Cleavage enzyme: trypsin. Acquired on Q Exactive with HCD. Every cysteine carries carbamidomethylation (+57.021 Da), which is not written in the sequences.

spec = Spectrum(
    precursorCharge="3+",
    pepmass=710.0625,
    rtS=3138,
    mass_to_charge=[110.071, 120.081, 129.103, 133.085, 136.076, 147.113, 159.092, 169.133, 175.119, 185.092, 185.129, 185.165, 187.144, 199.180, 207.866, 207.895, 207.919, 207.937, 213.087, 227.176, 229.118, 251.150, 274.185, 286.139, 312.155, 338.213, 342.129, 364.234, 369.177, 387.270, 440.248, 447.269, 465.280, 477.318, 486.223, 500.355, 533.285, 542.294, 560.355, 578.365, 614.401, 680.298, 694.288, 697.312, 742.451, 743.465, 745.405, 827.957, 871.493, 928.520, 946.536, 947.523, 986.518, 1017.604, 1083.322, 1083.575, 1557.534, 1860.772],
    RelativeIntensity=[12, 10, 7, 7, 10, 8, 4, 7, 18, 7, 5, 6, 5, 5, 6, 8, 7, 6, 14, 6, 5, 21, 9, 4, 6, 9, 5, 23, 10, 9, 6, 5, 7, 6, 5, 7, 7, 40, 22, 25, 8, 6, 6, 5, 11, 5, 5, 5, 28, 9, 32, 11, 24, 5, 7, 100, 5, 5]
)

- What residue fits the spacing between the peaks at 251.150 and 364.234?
  Taking the difference yields 113.084, in agreement with leucine or isoleucine (L/I), residue mass 113.084.

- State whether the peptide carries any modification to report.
  The answer is no.

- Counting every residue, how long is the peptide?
  It contains 19 residues.

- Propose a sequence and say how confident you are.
  * IHLLTPVDGVPDEQNLIVR 99%

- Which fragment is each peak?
  175.119: y1, 274.185: y2, 387.270: y3, 500.355: y4, 614.401: y5, 742.451: y6, 871.493: y7, 986.518: y8, 1083.575: y9, 542.294: y9++, 251.150: b2, 364.234: b3, 477.318: b4, 578.365: b5, 338.213: b6++, 946.536: b9, 533.285: y9-H2O++, 560.355: b5-H2O, 928.520: b9-H2O, 185.092: internal PD-CO, 199.180: internal LL-CO, 213.087: internal PD, 227.176: internal LL, 312.155: internal PVD, 342.129: internal PDE, 369.177: internal PVDG, 465.280: internal HLLT, 697.312: internal PDEQNL, 110.071: imm H